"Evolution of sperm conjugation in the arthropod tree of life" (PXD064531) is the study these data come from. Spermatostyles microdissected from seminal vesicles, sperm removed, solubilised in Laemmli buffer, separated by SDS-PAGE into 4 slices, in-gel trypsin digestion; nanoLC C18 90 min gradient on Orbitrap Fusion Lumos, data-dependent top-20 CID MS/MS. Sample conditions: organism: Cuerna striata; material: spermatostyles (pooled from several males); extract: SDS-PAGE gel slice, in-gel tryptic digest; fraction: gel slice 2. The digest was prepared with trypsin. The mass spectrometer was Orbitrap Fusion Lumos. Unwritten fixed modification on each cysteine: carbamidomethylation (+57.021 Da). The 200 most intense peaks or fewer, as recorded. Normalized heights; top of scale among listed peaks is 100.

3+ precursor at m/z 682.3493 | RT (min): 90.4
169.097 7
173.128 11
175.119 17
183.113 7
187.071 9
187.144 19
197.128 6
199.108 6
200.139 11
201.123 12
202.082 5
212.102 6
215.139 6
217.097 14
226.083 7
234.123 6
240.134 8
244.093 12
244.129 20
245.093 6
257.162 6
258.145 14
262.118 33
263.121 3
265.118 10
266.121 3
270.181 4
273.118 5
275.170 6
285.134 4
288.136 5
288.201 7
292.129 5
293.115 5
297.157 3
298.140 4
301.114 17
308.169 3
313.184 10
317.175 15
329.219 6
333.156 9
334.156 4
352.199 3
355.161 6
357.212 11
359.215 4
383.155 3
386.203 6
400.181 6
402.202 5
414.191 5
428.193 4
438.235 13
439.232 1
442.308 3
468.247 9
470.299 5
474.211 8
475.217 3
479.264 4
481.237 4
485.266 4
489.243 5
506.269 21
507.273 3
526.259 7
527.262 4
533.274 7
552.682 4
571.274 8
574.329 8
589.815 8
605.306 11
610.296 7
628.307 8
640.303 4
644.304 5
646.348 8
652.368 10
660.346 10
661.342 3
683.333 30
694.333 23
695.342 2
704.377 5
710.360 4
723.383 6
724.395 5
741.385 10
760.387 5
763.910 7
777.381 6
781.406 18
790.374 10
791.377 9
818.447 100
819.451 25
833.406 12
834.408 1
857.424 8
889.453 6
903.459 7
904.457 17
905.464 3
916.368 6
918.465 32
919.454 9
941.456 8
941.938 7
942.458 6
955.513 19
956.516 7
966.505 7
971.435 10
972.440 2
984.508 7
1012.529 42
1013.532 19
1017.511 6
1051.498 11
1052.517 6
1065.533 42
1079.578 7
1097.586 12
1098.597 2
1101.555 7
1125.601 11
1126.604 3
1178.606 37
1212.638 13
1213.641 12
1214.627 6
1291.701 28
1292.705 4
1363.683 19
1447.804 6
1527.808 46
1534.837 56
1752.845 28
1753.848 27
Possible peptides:
- FNAWGGSLSIGHPFAATGVR | 99%
Formula: C94H137N27O25
Cleavages seen: 10 of 19
What each peak is: y8 (818.45), y10 (1012.53), b2 (262.12), y8 iso1 (819.45), internal-AAT (244.13), y10 iso1 (1013.53), y9 (955.51), y1 (175.12), internal-GSL (258.15), y12 (1212.64), b8 (833.41), y12 iso1 (1213.64), y11 (1125.60), b12-H2O(2+) (605.31), b3 (333.16), internal-GSL-H2O (240.13), y6 (574.33), y16(2+) (763.91), y9 iso1 (956.52), y2-NH3 (257.16), b2-NH3 (245.09), a2 (234.12), y7-NH3 (704.38), internal-GGS (202.08), b3 iso1 (334.16), b2 iso1 (263.12), y7-H2O(2+) (352.20), y11 iso1 (1126.60), internal-IGH (308.17), b8 iso1 (834.41)
Further peaks fit a co-eluting peptide: VGENISGVILFHETLYQK, charge 3, m/z 683.03; its peaks: y2 (275.17), b4 (400.18), y3 (438.24), y5 (652.37), y6 (781.41), y7 (918.47), y8 (1065.53), y10 (1291.70)